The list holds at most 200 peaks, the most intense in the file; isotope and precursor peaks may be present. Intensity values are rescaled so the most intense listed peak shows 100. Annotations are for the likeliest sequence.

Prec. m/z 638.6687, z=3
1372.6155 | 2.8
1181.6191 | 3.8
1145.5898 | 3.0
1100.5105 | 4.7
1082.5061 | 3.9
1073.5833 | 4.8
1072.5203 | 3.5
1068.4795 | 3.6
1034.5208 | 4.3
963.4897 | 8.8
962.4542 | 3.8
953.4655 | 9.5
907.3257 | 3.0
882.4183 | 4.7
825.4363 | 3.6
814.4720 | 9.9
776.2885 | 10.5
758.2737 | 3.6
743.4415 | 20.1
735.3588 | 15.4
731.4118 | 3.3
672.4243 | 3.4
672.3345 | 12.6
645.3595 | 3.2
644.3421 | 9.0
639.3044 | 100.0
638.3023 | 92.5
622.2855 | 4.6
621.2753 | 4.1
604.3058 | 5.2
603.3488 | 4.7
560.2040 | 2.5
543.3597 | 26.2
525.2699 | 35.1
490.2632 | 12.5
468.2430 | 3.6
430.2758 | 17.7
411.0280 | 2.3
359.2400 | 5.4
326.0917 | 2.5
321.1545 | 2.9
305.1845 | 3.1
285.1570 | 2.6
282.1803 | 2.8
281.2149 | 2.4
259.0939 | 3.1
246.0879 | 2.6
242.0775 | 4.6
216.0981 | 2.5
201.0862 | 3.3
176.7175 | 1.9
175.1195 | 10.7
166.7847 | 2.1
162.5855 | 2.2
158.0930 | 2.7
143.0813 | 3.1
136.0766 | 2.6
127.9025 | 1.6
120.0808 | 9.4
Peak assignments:
- y1, 175.12
- y3, 359.24
- y4, 430.28
- y5, 543.36
- y7, 743.44
- y8, 814.47
- b9, 1100.51
- y1-NH3, 158.09
- b8-H2O, 953.47
- b9-H2O, 1082.51
- a9, 1072.52
Match: ESNLRLEEEAAELAALR
Match probability: 90%
Modified residues: none
Error: -0.6 ppm
Intensity explained: 21%
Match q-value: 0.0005
Measured neutral mass: 1912.984 Da
Stretches of unproven order: E1-E9, A11-E12, A15-L16

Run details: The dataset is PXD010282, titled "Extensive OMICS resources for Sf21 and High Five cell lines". Species in the dataset: Spodoptera frugiperda and Trichoplusia ni. Conditions of this sample: strain: High Five; material: cells; extract: tryptic peptides, high pH reversed-phase prefractionated; method: MaxQuant Andromeda peak list, HCD FTMS. The proteins had been digested by trypsin. Processing: isotope clusters collapsed and converted to charge 1; other peaks left as measured.